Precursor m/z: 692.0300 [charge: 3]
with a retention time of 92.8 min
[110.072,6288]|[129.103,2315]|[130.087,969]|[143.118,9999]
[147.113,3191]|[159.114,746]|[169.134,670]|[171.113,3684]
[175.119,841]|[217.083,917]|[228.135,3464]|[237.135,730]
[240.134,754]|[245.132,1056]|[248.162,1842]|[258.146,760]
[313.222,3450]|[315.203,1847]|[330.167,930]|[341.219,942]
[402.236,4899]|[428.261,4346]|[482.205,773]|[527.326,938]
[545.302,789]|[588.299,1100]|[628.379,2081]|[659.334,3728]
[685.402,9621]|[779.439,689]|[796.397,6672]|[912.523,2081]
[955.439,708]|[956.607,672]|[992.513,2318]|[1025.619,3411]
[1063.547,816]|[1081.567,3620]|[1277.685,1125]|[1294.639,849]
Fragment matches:
147.113,y1 +K
315.203,y3 +PA
402.236,y4 +S
588.299,y6 +AD
659.334,y7 +A
330.167,y7++
796.397,y8 +H
992.513,y10 +PV
1294.639,y13 +TSN
171.113,b2 +GI
258.146,b3 +S
779.439,b8
1081.567,b11 +TSN
1277.685,b13 +PV
129.103,y1-H2O
130.087,y1-NH3
240.134,b3-H2O
1063.547,b11-H2O
143.118,a2
237.135,internal-HV
110.072,imm H
Peptide: GISATLHVTSNPVHAADSPAK with an M+1 precursor
ID confidence: fairly confident
Other possibilities: none in contention
Calculated mass: 2072.0651 Da
Matched intensity: 59%
Cleavages seen: 10 of 20
From protein: Nuclear factor related to kappa-B-binding protein (NFRKB, Q6P4R8)
Protein's organism: Homo sapiens
Precursor neutral mass: 2073.068 Da (M+1 peak)
Stretches of unproven order: G1-I2, A4-V8, T9-N11, P12-V13, A16-D17, P19-A20

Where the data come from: The sample is from Homo sapiens. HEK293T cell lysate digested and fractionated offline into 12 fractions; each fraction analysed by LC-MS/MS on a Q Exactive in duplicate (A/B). Sample details: strain: HEK293T; material: cells; method: Q Exactive, data-dependent MS/MS. Digest: trypsin. The experiment used HCD for fragmentation.